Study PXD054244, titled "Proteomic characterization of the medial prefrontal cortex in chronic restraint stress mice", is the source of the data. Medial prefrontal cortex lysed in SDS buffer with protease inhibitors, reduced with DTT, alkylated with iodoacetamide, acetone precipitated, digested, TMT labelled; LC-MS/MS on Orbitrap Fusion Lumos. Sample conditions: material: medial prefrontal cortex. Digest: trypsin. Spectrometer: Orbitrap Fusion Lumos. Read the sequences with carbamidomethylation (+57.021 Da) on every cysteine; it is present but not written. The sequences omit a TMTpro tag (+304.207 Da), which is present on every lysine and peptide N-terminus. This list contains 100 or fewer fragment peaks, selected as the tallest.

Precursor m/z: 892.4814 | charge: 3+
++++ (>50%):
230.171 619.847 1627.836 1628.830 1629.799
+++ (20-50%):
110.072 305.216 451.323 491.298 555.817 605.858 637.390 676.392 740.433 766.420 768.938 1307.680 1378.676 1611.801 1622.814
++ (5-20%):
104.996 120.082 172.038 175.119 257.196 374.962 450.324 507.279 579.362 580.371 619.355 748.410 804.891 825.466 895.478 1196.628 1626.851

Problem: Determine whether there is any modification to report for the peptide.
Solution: No, there is none to report.

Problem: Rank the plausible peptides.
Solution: EKDEQIQGLMEEGEK [fairly high]

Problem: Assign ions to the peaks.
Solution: b5++ (619.847), y1 (451.323), b8++ (768.938), tag ion (305.216), b3++ (491.298), b7++ (740.433), y4 (766.420), b6++ (676.392), b4++ (555.817), y3 (637.390), y9-NH3 (1307.680), y2 (580.371), y8 (1196.628), y4-H2O (748.410), b9++ (825.466), y5 (895.478)

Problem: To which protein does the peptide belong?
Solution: TATA element modulatory factor (Tmf1, B9EKI3), residues 548 to 562.

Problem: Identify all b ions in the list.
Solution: b3, b4, b5, b6, b7, b8 and b9.